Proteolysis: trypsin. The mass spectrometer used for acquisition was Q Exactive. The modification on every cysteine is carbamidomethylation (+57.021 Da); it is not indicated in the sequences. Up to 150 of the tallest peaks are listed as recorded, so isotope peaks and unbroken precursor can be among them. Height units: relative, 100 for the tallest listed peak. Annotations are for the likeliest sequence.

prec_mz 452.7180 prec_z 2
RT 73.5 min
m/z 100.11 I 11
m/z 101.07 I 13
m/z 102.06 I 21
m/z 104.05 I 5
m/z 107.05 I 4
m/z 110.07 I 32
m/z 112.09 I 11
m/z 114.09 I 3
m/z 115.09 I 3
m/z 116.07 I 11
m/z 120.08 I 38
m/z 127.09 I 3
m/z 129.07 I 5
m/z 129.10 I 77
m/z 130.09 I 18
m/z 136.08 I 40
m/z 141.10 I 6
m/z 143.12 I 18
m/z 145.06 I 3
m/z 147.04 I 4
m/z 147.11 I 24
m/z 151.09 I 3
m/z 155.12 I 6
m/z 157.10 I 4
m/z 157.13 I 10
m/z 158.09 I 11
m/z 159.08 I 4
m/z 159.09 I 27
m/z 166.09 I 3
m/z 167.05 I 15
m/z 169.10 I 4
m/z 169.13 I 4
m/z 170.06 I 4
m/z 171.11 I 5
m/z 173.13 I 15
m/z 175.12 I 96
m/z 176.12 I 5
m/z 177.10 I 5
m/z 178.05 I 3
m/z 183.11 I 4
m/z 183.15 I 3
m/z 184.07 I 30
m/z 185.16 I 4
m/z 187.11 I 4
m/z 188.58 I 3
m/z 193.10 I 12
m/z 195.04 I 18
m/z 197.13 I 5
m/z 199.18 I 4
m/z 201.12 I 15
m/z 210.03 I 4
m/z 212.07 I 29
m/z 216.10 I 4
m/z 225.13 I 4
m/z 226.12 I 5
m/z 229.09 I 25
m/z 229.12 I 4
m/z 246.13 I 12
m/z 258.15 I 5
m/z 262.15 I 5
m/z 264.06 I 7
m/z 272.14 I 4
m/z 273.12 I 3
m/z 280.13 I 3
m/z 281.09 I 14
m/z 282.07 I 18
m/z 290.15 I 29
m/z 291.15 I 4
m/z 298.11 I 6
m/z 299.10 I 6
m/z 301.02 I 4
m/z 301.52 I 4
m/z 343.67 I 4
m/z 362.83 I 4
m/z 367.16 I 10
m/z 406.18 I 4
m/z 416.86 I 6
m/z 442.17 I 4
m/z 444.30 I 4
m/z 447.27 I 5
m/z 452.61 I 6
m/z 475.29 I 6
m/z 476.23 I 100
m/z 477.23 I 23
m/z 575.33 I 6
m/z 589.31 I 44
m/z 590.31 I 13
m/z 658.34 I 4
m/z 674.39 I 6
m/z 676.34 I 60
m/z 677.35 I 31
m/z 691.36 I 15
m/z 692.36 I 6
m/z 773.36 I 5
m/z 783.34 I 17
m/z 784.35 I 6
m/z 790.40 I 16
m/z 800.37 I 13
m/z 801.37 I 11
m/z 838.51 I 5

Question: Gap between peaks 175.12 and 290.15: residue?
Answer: For a gap of 115.03, the match is aspartate (D), with residue mass 115.03.

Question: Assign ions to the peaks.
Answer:
- 175.12: y1
- 290.15: y2
- 476.23: y3
- 589.31: y4
- 676.34: y5
- 229.09: b2
- 158.09: y1-NH3
- 272.14: y2-H2O
- 273.12: y2-NH3
- 773.36: y6-NH3
- 212.07: b2-NH3
- 298.11: b3-H2O
- 299.10: b3-NH3
- 112.09: imm(R-NH3)
- 159.09: imm(W)
- 176.12: y1 13C
- 291.15: y2 13C
- 477.23: y3 13C
- 590.31: y4 13C
- 677.35: y5 13C

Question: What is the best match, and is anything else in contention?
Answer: NNSLWDR
Conf.: high, 99%
Lower-ranked matches: none found

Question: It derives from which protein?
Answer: Long-chain-fatty-acid--CoA ligase 1 (ACSL1, P33121, Homo sapiens), residues 408 to 414.

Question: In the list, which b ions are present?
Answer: b2.